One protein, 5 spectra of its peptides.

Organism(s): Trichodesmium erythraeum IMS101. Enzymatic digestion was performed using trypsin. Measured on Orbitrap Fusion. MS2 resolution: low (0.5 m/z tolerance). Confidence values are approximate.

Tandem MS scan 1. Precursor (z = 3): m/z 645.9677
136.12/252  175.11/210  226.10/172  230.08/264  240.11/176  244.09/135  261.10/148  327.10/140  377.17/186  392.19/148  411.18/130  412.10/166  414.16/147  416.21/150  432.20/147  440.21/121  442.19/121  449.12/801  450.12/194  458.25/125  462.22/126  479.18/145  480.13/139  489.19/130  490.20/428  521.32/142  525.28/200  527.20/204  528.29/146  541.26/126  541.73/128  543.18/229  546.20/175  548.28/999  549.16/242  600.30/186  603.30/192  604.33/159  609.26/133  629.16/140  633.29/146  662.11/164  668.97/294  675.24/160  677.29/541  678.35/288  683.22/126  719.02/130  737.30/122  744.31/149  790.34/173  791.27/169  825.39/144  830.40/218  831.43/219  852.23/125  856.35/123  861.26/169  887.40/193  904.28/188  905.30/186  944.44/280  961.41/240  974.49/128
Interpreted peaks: y_1+ = 175.11, b_2+ = 230.08, b_3+ = 377.17, y_3+ = 392.19, y_4+ = 449.12, y_4+ M+1 = 450.12, a_4+ = 462.22, b_4+ = 490.20, y_10++ = 546.20, y_5+ = 548.28, y_5+ M+1 = 549.16, b_5+ = 603.30, y_6+ = 677.29, y_6+ M+1 = 678.35, b_13++ = 744.31, y_7+ = 790.34, y_9+ = 961.41
Best hit: TQM(ox)LLDQEGNLEVGC(cam)GR
Confidence: almost certain, 99%

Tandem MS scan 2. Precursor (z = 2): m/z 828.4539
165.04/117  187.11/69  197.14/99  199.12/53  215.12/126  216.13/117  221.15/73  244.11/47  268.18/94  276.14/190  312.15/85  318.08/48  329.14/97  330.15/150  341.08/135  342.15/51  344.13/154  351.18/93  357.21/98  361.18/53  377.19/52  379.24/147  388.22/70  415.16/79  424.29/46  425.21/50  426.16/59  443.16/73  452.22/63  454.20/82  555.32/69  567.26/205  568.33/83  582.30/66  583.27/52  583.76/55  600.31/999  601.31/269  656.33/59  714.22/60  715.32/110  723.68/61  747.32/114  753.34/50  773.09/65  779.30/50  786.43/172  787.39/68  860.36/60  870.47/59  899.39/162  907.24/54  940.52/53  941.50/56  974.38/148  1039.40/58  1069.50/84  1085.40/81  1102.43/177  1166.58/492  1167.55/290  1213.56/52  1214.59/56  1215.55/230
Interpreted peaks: a_2+ = 187.11, b_2-H2O+ = 197.14, b_2+ = 215.12, b_3-H2O+ = 344.13, y_3+ = 388.22, y_5-H2O+ = 582.30, y_11++ = 583.76, y_5+ = 600.31, y_5+ M+1 = 601.31, y_6+ = 715.32, y_7+ = 786.43, y_7+ M+1 = 787.39, b_8+ = 870.47, y_8+ = 899.39, b_9+ = 941.50, y_10+ = 1069.50, y_11+ = 1166.58, y_11+ M+1 = 1167.55
Best hit: LTFQPGILADPDQIK
Confidence: almost certain, 99%

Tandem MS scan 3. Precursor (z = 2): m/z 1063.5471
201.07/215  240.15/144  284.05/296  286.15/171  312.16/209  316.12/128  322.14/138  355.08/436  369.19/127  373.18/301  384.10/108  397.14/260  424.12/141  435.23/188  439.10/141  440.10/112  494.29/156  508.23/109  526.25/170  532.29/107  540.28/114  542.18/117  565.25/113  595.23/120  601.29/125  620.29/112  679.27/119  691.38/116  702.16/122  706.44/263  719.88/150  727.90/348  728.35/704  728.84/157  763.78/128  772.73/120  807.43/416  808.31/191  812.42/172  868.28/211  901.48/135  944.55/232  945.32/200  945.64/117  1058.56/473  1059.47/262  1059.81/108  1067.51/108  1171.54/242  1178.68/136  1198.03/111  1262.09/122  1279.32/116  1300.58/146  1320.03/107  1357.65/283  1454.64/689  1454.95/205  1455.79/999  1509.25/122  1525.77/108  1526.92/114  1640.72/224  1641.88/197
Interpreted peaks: b_3+ = 286.15, y_2+ = 322.14, b_4-H2O+ = 355.08, b_4+ = 373.18, y_3+ = 435.23, b_6+ = 601.29, y_12++ = 679.27, y_6+ = 706.44, y_13++ = 728.35, y_7+ = 807.43, y_8+ = 944.55, y_9+ = 1058.56, y_9+ M+1 = 1059.47, y_10+ = 1171.54, y_11+ = 1300.58, y_12+ = 1357.65, y_13+ = 1454.64, y_14+ = 1525.77, y_14+ M+1 = 1526.92, y_15+ = 1640.72, y_15+ M+1 = 1641.88
Best hit: DGISLDAPGEINHTGTLIFR
Confidence: almost certain, 99%

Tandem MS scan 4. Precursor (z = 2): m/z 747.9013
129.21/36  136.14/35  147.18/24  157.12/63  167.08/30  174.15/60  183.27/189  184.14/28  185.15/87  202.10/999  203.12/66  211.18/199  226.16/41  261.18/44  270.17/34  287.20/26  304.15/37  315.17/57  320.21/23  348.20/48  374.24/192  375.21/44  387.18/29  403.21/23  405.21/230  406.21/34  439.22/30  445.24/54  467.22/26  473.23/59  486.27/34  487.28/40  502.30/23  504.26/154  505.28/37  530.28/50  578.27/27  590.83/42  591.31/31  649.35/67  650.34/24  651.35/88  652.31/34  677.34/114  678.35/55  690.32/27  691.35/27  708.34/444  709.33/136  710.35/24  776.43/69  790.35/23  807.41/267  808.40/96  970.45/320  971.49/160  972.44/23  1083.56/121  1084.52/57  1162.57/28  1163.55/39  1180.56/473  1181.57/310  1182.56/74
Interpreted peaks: imm(Y) = 136.14, y_1+ = 147.18, a_2+ = 174.15, b_2-NH3+ = 185.15, b_2+ = 202.10, y_2+ = 261.18, a_3+ = 287.20, b_3+ = 315.17, y_3+ = 348.20, y_4-H2O+ = 387.18, y_4+ = 405.21, y_4+ M+1 = 406.21, y_5-H2O+ = 486.27, y_5-NH3+ = 487.28, y_5+ = 504.26, y_5+ M+1 = 505.28, y_11++ = 590.83, y_6+ = 651.35, y_6+ M+1 = 652.31, y_7-H2O+ = 690.32, y_7-NH3+ = 691.35, y_7+ = 708.34, y_7+ M+1 = 709.33, y_8-NH3+ = 790.35, y_8+ = 807.41, y_8+ M+1 = 808.40, y_9+ = 970.45, y_9+ M+1 = 971.49, y_10+ = 1083.56, y_10+ M+1 = 1084.52, y_11-H2O+ = 1162.57, y_11-NH3+ = 1163.55, y_11+ = 1180.56, y_11+ M+1 = 1181.57
Best hit: SNIPLYVGFVGSNK
Confidence: almost certain, 99%

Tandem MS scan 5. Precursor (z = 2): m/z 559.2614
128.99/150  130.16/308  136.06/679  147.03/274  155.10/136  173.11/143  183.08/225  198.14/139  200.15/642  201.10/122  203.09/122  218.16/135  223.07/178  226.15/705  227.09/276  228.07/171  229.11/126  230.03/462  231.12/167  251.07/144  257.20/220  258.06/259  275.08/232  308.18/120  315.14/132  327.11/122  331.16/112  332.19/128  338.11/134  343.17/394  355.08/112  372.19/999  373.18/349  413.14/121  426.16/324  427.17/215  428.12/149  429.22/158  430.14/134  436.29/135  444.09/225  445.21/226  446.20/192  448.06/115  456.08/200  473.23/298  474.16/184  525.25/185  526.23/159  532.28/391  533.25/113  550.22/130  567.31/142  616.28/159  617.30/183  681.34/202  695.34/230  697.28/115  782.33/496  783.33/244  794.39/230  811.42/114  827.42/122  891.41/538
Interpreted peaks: imm(Y) = 136.06, y_1+ = 147.03, b_2+ = 173.11, y_2-H2O+ = 200.15, y_2+ = 218.16, y_3-NH3+ = 315.14, y_3+ = 332.19, y_4+ = 445.21, y_8++ = 473.23, y_5+ = 532.28, y_5+ M+1 = 533.25, p-H2O++ = 550.22, y_6+ = 695.34, y_7+ = 782.33, y_7+ M+1 = 783.33
Best hit: DGYSYSLNAK
Confidence: almost certain, 99%

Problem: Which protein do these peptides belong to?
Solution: Phage Tail Collar (Tery_1091, Q116W7).

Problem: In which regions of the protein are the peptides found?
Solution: LTFQPGILADPDQIK (71-85), SNIPLYVGFVGSNK (203-216), DGISLDAPGEINHTGTLIFR (392-411), TQMLLDQEGNLEVGCGR (501-517), DGYSYSLNAK (584-593).

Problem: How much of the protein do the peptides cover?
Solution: 76 of 671 residues covered (11%).